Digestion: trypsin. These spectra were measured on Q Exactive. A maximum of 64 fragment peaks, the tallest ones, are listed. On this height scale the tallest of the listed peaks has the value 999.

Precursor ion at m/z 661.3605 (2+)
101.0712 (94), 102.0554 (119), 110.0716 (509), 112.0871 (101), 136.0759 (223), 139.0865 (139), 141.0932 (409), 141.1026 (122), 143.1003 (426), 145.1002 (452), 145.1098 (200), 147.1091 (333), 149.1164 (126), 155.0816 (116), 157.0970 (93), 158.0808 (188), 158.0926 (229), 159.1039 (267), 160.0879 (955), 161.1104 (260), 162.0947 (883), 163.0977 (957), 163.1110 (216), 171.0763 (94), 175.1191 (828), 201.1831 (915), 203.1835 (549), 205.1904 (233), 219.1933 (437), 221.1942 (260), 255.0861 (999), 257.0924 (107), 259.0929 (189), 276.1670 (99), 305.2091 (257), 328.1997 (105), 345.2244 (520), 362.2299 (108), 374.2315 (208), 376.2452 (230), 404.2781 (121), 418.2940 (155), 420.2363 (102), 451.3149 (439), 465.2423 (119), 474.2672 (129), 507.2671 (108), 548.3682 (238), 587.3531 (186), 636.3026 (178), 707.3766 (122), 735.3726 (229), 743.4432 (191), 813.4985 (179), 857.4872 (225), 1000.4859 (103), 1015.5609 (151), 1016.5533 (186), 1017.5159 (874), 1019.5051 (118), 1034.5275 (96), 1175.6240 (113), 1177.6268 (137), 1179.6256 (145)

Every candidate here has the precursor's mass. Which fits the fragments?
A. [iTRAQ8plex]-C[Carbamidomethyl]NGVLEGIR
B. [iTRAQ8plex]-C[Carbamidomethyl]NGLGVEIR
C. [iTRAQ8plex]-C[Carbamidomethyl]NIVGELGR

The peptide is [iTRAQ8plex]-C[Carbamidomethyl]NGVLEGIR (A).

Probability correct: 99%
Assignments: imm. E (102.0554); imm. R-NH3 (112.0871); y1-NH3 (158.0926); y1 (175.1191); y3-NH3 (328.1997); y3 (345.2244); y8-H2O^2 (420.2363); b1 (465.2423); y4 (474.2672); y5 (587.3531); b3 (636.3026); a4 (707.3766); b4 (735.3726); y7 (743.4432); y8 (857.4872); b7 (1034.5275)